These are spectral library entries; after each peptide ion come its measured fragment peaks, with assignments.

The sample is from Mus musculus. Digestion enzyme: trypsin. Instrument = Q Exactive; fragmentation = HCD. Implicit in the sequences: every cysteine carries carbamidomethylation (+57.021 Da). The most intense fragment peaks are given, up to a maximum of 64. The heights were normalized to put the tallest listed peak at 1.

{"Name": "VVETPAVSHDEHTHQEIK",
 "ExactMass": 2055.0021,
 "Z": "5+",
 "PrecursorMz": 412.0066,
 "mz": [171.148,199.143,147.112,680.813,260.196,753.423,239.148,169.096,225.097,205.585,403.787,185.091,551.220,201.122,429.766,429.233,654.354,143.117,385.775,637.297,755.400,213.086,229.118,730.349,765.867,517.297,340.125,192.117,636.271,328.186,1136.529,454.211,507.702,684.798,339.803,671.807,242.149,253.092,543.264,568.769,638.357,203.101,258.107,167.081,425.202,542.212,500.268,486.697,197.102,508.251,877.337,371.227,620.281,330.165,389.238,432.735,407.699,1021.501,268.165,249.649,432.239,709.396,225.123,231.097],
 "i": [1.00,0.54,0.50,0.46,0.44,0.42,0.40,0.39,0.36,0.34,0.33,0.28,0.27,0.26,0.25,0.24,0.24,0.23,0.22,0.21,0.21,0.20,0.19,0.18,0.18,0.17,0.16,0.16,0.16,0.15,0.15,0.15,0.14,0.14,0.14,0.14,0.14,0.13,0.13,0.13,0.13,0.12,0.12,0.12,0.11,0.11,0.11,0.11,0.11,0.11,0.11,0.11,0.11,0.10,0.10,0.10,0.10,0.10,0.10,0.10,0.10,0.10,0.10,0.10],
 "assignment": ["a2","b2","y1","y11^2+","y2","","","internal-PA","internal-SH","","","","","internal-VE-28","","b4","y5","","","y10^2+","y6","internal-ET-18","internal-VE","y12^2+","y13^2+","y4","internal-SHD","","","b3","y9","y11^3+","","","","y11-18^2+","","internal-HD","y14^3+","y9^2+","","internal-ET-28","internal-QE","","y10^3+","","y4-17","","internal-SH-28","internal-HQEI","","y3-18","","internal-VET","y3","","","y8","internal-PAV","","","","","internal-ET"]}
Match confidence: secure, 99%